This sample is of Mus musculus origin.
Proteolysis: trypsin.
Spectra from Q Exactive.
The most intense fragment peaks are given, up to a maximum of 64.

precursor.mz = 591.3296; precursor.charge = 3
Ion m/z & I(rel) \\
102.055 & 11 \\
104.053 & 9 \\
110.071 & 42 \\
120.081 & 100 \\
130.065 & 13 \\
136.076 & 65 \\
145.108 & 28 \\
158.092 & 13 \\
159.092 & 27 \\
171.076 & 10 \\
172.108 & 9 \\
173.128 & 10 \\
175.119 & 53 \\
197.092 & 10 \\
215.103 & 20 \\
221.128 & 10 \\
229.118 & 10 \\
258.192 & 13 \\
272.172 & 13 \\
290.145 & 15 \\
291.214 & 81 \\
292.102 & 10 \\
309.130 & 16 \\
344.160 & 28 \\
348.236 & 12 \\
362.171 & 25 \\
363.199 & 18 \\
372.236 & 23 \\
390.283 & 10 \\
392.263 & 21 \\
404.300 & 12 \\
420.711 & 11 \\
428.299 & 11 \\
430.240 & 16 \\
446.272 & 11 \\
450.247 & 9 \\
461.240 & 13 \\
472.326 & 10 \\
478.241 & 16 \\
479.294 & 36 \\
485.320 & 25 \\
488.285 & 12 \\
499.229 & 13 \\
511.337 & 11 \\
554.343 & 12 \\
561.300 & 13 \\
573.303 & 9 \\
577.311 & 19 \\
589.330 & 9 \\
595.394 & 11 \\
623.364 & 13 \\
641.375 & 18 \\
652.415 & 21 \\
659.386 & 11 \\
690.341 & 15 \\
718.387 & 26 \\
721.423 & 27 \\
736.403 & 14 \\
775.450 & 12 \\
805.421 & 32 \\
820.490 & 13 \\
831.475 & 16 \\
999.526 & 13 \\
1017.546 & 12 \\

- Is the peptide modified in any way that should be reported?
  Yes, the peptide bears an iTRAQ 4-plex tag on the N-terminus.

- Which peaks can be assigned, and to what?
  immonium E 102.055; immonium F 120.081; whole tag 145.108; y1-17 158.092; y1 175.119; b1 258.192; y2 272.172; b3 430.240; b4 577.311; y11-18(2+) 589.330; y5 595.394; y6 652.415; b6 805.421

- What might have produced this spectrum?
  1. (itraq4)-IGDFIDVSEGPLIPR: 99%

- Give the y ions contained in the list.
  y1, y2, y5 and y6.